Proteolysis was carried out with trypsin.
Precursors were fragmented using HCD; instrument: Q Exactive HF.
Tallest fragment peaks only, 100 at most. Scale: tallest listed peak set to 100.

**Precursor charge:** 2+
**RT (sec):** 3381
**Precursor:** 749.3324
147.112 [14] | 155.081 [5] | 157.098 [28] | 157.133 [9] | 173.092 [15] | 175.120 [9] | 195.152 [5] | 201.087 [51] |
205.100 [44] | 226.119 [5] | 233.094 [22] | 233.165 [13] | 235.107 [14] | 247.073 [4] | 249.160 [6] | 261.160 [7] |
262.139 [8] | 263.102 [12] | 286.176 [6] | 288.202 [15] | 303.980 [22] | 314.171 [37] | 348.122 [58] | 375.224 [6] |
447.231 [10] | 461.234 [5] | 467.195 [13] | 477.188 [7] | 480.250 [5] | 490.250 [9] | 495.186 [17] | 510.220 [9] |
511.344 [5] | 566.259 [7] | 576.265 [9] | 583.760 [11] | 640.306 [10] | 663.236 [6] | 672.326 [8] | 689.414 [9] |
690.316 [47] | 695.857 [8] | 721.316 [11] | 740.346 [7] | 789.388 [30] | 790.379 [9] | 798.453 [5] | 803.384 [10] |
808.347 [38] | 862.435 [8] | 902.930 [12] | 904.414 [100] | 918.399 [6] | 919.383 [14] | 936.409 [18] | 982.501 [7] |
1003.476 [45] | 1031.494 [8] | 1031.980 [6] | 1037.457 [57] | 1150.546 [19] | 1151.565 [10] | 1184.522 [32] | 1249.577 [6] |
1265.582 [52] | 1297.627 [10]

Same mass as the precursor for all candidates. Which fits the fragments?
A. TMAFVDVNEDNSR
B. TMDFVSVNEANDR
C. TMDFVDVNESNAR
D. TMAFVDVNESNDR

TMDFVDVNESNAR, option C.

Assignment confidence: 99%
Fragment ions:
y1+: 175.120
y4+: 447.231
y5+: 576.265
y6+: 690.316
y7+: 789.388
y8+: 904.414
y9+: 1003.476
y10+: 1150.546
y11+: 1265.582
b2+: 233.094
b3+: 348.122
b4+: 495.186
b7+: 808.347
b4-H2O+: 477.188
a2+: 205.100
a4+: 467.195
internal DF-CO: 235.107
internal MD: 247.073
internal DF: 263.102
Probably co-isolated: AELFTQSC[+57.0215]ADLDK/2 at m/z 749.35, with y1+ 147.112, b2+ 201.087, y2+ 262.139, b3+ 314.171, y3+ 375.224, y4+ 490.250, y6+ 721.316, y8+ 936.409, y9+ 1037.457, y10+ 1184.522